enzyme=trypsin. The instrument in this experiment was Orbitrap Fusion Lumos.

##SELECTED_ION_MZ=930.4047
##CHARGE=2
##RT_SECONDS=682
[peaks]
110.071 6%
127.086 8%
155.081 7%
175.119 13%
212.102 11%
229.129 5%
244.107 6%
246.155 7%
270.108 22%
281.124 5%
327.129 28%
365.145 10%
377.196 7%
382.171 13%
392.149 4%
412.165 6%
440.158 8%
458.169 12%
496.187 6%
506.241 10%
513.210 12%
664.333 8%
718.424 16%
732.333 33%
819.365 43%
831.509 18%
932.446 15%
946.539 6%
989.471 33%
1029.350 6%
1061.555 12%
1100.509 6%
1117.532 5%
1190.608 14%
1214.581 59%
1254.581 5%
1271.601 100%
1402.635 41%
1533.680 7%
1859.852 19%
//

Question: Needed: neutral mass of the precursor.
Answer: The calculation (m/z − 1.00728) × 2 returns 1858.795 Da.

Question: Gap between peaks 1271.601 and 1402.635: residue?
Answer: The gap comes to 131.034. The residue that fits is methionine (M), residue mass 131.040.

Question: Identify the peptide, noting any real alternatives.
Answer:
#1 GPGDMMGPQGLSPEEMAR (99%)

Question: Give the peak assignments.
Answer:
mz,ion
175.119,y1
246.155,y2
377.196,y3
506.241,y4
732.333,y6
819.365,y7
932.446,y8
989.471,y9
1117.532,y10
1214.581,y11
1271.601,y12
1402.635,y13
1533.680,y14
155.081,b2
212.102,b3
327.129,b4
458.169,b5
229.129,y2-NH3
1100.509,y10-NH3
1254.581,y12-NH3
440.158,b5-H2O
127.086,a2
270.108,internal-PGD

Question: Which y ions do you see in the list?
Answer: y1, y2, y3, y4, y6, y7, y8, y9, y10, y11, y12, y13 and y14.

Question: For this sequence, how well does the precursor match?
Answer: With a calculated m/z of 930.4079, the error comes to -3.4 ppm.